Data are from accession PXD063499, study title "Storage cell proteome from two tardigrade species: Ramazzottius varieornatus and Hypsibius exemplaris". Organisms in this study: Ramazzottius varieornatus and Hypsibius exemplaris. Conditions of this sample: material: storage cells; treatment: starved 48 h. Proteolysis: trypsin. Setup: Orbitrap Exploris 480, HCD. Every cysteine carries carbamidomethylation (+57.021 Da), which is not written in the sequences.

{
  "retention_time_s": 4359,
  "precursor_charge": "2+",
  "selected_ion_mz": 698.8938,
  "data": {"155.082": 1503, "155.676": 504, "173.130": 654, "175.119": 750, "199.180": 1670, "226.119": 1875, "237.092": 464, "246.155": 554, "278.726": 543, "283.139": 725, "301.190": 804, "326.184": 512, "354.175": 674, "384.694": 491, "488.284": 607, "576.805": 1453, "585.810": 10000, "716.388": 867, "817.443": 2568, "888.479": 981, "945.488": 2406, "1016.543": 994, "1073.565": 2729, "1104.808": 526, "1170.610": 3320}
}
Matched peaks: 175.119 (y1) | 246.155 (y2) | 488.284 (y4) | 716.388 (y6) | 817.443 (y7) | 888.479 (y8) | 945.488 (y9) | 1016.543 (y10) | 1073.565 (y11) | 1170.610 (y12) | 585.810 (y12^2) | 576.805 (y12-18^2) | 199.180 (a2) | 155.082 (internal PG) | 226.119 (internal PGA) | 283.139 (internal PGAG) | 354.175 (internal PGAGA)
Hits:
* LLPGAGATEVELAR [0.99]
PTMs: none
Formula: C61H105N17O20
Theoretical neutral mass: 1395.7722 Da
Share of listed intensity explained: 88%
Cleavages seen: 10 of 13
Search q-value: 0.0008
Source protein: T-complex protein 1 subunit theta (RvY_14380-1, A0A1D1VR29)
Residues: 409-422
Taxon: Ramazzottius varieornatus
Neutral mass: 1395.773 Da
Residues whose order the peaks leave open: E9-V10, E11-L12